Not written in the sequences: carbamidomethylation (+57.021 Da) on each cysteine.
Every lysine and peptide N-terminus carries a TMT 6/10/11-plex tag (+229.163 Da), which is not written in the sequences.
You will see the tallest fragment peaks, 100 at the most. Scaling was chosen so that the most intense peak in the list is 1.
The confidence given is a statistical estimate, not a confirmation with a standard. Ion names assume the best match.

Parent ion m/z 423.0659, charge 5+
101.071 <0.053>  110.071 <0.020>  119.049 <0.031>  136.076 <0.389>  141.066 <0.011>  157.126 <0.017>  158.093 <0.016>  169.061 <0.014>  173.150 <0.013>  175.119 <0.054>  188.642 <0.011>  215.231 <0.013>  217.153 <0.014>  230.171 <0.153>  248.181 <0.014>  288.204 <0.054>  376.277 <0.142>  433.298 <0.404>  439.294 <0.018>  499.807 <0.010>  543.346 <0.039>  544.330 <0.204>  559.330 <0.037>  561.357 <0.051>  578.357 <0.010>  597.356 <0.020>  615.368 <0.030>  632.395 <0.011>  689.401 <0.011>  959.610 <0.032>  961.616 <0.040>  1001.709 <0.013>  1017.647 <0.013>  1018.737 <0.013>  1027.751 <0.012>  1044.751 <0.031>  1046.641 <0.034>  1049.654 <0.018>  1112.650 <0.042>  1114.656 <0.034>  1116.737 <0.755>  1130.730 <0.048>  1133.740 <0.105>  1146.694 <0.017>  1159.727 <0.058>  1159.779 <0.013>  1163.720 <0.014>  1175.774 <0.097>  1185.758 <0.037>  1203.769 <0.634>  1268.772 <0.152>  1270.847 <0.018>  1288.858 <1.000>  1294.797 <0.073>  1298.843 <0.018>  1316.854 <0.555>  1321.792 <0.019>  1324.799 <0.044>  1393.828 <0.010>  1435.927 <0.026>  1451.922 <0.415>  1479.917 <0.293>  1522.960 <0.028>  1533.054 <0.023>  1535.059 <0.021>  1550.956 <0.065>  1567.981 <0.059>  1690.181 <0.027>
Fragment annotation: {"376.277": "y1 +K", "188.642": "y1²⁺", "433.298": "y2 +G", "217.153": "y2²⁺", "561.357": "y3 +Q", "632.395": "y4 +A", "1001.709": "b3 +KGK", "1116.737": "b4 +D", "1203.769": "b5 +S", "1316.854": "b6 +L", "1479.917": "b7 +Y", "1550.956": "b8 +A", "543.346": "y3-H2O", "544.330": "y3-NH3", "615.368": "y4-NH3", "1185.758": "b5-H2O", "1298.843": "b6-H2O", "1175.774": "a5", "1288.858": "a6", "1451.922": "a7", "1522.960": "a8", "101.071": "immonium Q", "136.076": "immonium Y", "230.171": "intact tag"}
Peptide: KGKDSLYAQGK
Posterior probability: 0.99
Could also be: none
Mods: only the fixed ones
Chemical formula: C84[13C]16H167N19[15N]4O25
Calculated monoisotopic mass: 2110.2922 Da
Mass error: +0.5 ppm
Intensity explained: 80%
Bonds covered: 8 of 10
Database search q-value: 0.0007
Protein: Large ribosomal subunit protein eL42 (RPL36A, P83881)
Species: Homo sapiens
Order not shown by the fragments: K1-K3

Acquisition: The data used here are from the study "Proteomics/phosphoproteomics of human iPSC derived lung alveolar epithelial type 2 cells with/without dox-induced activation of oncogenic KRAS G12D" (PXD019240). Organism: Homo sapiens. The sample: strain: iPSC line with NKX2-1 GFP and SFTPC tdTomato reporters; material: iPSC-derived alveolar epithelial type 2 cells; genotype: doxycycline-inducible KRAS G12D in AAVS1; extract: whole proteome; tmt mix: doxycycline vs vehicle. Digest: trypsin. The experiment used Q Exactive HF-X as its mass spectrometer. Fragment peaks have been charge-reduced to 1+ wherever their charge could be determined.